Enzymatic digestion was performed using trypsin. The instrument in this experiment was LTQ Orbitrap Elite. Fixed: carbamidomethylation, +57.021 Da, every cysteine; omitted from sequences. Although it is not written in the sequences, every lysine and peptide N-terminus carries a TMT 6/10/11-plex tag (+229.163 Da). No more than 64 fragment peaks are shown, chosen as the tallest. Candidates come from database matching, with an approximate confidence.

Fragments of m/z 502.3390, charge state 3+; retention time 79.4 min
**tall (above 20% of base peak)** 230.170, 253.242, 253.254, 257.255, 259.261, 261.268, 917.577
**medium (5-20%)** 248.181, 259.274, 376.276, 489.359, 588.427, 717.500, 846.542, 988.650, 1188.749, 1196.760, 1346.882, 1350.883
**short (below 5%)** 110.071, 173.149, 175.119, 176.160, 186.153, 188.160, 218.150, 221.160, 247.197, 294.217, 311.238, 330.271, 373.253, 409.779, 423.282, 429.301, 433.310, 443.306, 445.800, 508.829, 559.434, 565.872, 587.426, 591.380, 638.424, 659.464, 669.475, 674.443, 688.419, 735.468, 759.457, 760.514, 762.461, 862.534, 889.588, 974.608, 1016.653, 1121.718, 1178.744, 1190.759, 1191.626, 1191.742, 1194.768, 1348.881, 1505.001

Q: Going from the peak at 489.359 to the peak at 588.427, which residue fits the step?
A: Measured gap 99.068 versus residue mass 99.068: a match to valine (V).

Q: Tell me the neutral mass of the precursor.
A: The calculation (m/z − 1.00728) × 3 returns 1503.995 Da.

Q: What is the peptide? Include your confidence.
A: KGTTAVLK (90%)

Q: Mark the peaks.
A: cleaved tag (230.170), b1++ (294.217), b3++ (373.253), y1 (376.276), y2 (489.359), b6++ (508.829), a1 (559.434), b1 (587.426), y3 (588.427), y4 (659.464), a3 (717.500), y5 (760.514), b4 (846.542), a5 (889.588), b5 (917.577), a6 (988.650), b6 (1016.653), p (1505.001)

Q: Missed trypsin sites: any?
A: The chain stayed uncut after K1, which makes 1.

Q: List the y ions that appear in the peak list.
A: y1, y2, y3, y4 and y5.

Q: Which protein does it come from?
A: Proteasome subunit beta (MGAL_10B066744, A0A8B6G181), residues 245 to 252.